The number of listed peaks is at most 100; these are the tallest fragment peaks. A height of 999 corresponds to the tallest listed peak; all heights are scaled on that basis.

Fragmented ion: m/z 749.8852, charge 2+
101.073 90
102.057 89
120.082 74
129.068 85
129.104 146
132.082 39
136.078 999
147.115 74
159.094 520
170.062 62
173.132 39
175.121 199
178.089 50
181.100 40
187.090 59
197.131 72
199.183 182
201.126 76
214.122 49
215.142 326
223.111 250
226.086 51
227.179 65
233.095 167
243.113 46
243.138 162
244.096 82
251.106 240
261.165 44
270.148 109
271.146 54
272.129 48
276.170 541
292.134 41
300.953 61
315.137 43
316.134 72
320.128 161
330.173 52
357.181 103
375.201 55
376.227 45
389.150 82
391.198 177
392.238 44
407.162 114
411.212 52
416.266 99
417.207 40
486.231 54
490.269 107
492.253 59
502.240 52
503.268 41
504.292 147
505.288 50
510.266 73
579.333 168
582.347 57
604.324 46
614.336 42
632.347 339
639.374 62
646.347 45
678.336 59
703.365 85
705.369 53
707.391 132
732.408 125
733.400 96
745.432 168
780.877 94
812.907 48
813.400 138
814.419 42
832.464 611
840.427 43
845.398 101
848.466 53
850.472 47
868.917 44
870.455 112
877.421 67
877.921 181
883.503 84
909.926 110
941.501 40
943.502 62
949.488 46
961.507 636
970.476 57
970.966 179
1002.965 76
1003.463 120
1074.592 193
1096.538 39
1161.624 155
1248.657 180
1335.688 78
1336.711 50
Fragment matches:
mz,ion
101.073,imm(Q)
102.057,imm(E)
136.078,imm(Y)
173.132,internal SL-CO
175.121,y1
201.126,internal SL
215.142,internal LE-CO
223.111,a2
233.095,b2-H2O
243.138,internal LE
251.106,b2
276.170,y2
320.128,b3-H2O
330.173,internal SLE
357.181,internal QID
391.198,y3
407.162,b4-H2O
614.336,y5-H2O
632.347,y5
745.432,y6
832.464,y7
943.502,y8-H2O
961.507,y8
1074.592,y9
1161.624,y10
1248.657,y11
1335.688,y12
Assignment: YSSSLESIQIDTR
Reliability: moderate, 75%
Alternative assignments: YSSSIESIQIDTR, very low, 25%
The sequence fits with Ile and with Leu.
Precursor neutral mass: 1497.756 Da

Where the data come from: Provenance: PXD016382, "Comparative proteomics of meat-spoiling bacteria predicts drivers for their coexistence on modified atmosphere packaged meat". Experimental condition: material: bacterial cells; medium: meat simulation medium; time: exponential growth phase. Protease: trypsin. Mass spectrometer: Q Exactive HF-X. Fragmentation method: HCD.